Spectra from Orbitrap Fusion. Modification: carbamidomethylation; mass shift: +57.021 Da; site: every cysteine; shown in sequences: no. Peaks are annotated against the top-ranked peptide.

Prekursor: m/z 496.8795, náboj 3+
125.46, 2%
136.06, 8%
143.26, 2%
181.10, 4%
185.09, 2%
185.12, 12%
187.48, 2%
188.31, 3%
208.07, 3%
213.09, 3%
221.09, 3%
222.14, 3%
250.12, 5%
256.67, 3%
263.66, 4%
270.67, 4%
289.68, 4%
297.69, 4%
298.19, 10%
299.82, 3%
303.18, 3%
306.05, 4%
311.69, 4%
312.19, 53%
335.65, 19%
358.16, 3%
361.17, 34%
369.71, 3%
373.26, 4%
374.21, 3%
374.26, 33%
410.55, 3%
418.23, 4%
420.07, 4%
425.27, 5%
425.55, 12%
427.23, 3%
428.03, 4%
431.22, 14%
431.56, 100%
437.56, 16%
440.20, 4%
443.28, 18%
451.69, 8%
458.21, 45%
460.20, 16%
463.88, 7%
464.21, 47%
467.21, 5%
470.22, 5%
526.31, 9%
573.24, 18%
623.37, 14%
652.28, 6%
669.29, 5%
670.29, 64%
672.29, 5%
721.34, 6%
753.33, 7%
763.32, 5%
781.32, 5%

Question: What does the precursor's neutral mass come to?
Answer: 1487.617 Da. Working: subtract the proton mass 1.00728 from the m/z, then multiply by 3.

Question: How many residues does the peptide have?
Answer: 12 amino acid residues.

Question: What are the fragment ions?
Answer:
185.12,y1
458.21,y4
573.24,y5
670.29,y6
335.65,y6²⁺
374.26,b3
440.20,y4-H2O
652.28,y6-H2O
753.33,y7-H3PO4
443.28,b4-H3PO4
222.14,b4-H3PO4²⁺
270.67,b5-H3PO4²⁺
721.34,b6-H3PO4
361.17,b6-H3PO4²⁺
467.21,b8-H3PO4²⁺
464.21,precursor-H3PO4³⁺
185.09,internal PD-CO
213.09,internal PD

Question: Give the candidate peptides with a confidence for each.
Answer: R[Label:13C(6)15N(4)]AK[Label:13C(6)15N(2)]S[Phospho]PT[Phospho]PDGSER[Label:13C(6)15N(4)] - 99%

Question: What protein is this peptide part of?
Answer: YTH domain-containing protein 1 (YTHDC1, Q96MU7), residues 143 to 154.

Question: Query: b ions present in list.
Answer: b3.

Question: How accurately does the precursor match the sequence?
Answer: Compared with the calculated m/z (496.8795), the error amounts to +0.1 ppm.

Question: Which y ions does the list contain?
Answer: y1, y4, y5 and y6.